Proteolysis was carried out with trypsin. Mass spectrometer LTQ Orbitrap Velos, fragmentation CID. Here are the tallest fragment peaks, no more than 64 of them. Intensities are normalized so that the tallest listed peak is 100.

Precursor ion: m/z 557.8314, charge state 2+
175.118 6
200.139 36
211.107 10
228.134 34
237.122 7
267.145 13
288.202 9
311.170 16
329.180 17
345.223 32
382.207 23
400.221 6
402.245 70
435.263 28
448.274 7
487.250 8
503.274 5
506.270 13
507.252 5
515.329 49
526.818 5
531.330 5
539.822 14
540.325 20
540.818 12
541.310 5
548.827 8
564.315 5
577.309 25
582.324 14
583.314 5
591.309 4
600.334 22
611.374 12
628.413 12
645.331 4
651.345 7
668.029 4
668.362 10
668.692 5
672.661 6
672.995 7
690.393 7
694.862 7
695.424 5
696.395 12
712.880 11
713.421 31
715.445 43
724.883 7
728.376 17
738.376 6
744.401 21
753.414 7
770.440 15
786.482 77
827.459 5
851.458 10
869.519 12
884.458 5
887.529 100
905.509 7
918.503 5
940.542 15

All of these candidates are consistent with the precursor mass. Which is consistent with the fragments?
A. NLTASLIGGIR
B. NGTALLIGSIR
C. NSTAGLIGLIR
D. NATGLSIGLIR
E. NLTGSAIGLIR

Option A, NLTASLIGGIR. b and y ions matched in the spectrum: 18 for A, 4 for B, 4 for C, 4 for D and 8 for E.

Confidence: 99%
Explained peaks: y9 at 887.529, y8 at 786.482, y4 at 402.245, y5 at 515.329, y7 at 715.445, a2 at 200.139, b2 at 228.134, y3 at 345.223, b7 at 713.421, y9-H2O(2+) at 435.263, b4-H2O at 382.207, b6 at 600.334, b3 at 329.180, b3-H2O at 311.170, b8 at 770.440, b10 at 940.542, b6-H2O at 582.324, y9-H2O at 869.519, y6 at 628.413, b7-NH3 at 696.395, b2-NH3 at 211.107, y2 at 288.202, precursor-H2O(2+) at 548.827, b5 at 487.250, b8-NH3 at 753.414, b4 at 400.221, y1 at 175.118, b9 at 827.459